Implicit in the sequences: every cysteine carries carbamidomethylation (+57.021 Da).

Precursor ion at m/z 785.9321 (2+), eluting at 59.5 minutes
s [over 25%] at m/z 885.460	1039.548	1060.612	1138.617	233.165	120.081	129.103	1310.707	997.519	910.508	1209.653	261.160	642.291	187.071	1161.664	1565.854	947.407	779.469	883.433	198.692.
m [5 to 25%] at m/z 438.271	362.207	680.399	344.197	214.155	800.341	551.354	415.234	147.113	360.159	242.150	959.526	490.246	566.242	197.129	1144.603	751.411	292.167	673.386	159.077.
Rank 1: LFTAVEMVELYKK
Conf.: very strong
Runners-up: none found
Formula: C74H119N15O20S | Precursor error: +1.3 ppm | Explained intensity: 54% | Source protein: Enolase (eno, A0AAE6M6D2)
Marked peaks:
- Imm-F, 120.08
- y1-H2O, 129.10
- y1, 147.11
- a2, 233.17
- b2, 261.16
- YK internal, 292.17
- b3-H2O, 344.20
- VEM internal, 360.16
- b3, 362.21
- b4-H2O, 415.23
- y3, 438.27
- y4, 551.35
- y5, 680.40
- y6, 779.47
- y7, 910.51
- y8, 1039.55
- y9, 1138.62
- y10, 1209.65
- y11, 1310.71

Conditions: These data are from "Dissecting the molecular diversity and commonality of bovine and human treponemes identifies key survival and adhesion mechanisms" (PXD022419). Cleavage enzyme: trypsin. MS/MS acquired on Q Exactive.